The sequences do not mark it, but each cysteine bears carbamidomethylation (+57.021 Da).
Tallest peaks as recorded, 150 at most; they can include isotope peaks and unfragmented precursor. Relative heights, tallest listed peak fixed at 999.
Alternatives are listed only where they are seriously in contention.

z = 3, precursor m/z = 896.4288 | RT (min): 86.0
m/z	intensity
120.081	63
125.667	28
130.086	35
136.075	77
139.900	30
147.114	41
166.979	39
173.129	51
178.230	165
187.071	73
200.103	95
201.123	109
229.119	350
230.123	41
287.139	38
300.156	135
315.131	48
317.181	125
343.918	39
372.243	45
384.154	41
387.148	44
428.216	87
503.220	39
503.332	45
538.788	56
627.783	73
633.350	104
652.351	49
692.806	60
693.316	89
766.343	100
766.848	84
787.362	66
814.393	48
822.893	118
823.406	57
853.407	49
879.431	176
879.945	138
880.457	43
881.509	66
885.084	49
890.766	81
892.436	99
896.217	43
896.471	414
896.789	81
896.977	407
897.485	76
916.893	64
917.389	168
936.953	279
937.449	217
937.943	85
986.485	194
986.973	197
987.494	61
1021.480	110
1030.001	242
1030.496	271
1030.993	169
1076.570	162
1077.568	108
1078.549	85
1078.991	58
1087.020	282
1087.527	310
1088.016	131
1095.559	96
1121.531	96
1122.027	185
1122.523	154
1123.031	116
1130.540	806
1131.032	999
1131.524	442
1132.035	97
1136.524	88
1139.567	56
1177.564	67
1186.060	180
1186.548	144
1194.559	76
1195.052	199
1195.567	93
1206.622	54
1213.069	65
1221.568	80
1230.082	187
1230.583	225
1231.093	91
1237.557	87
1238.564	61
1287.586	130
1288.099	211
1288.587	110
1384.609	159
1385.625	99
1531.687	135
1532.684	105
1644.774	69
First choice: IDAQSNSVDLLFFTDESGDSRGWK
Estimated confidence: 0.99
Elemental formula: C117H175N31O42
Monoisotopic mass: 2686.2511 Da
Mass error: +5.0 ppm
Bonds covered: 18 of 23
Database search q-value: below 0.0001
Order not shown by the fragments: S17-D19, S20-W23
Peak assignments:
ion	m/z
imm F	120.081
y1-NH3	130.086
y1	147.114
DA internal	187.071
AQ internal	200.103
a2	201.123
b2	229.119
b2 13C	230.123
AQS internal	287.139
b3	300.156
DAQ internal	315.131
y5++	317.181
b4	428.216
y5	633.350
y12++	692.806
y13++	766.343
y13++ 13C	766.848
y14-NH3++	814.393
y14++	822.893
y15++	879.431
precursor-NH3+++	890.766
y8	892.436
y16++	936.953
y16++ 13C	937.449
y16++ 13C2	937.943
y17++	986.485
y9	1021.480
y18++	1030.001
y18++ 13C	1030.496
y18++ 13C2	1030.993
y19++	1087.020
y19++ 13C	1087.527
y20-H2O++	1121.531
y20-NH3++	1122.027
y20-NH3++ 13C	1122.523
y20-NH3++ 13C2	1123.031
y20++	1130.540
y10	1136.524
b11-NH3	1139.567
y21-NH3++	1186.060
y21++	1194.559
y21++ 13C	1195.052
y22-NH3++	1221.568
y22++	1230.082
y22++ 13C	1230.583
y22++ 13C2	1231.093
y11	1237.557
y11 13C	1238.564
y23++	1287.586
y12	1384.609
y12 13C	1385.625
y13	1531.687
y13 13C	1532.684
y14	1644.774

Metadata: Cleaved with trypsin. Acquisition: HCD on Orbitrap Fusion Lumos.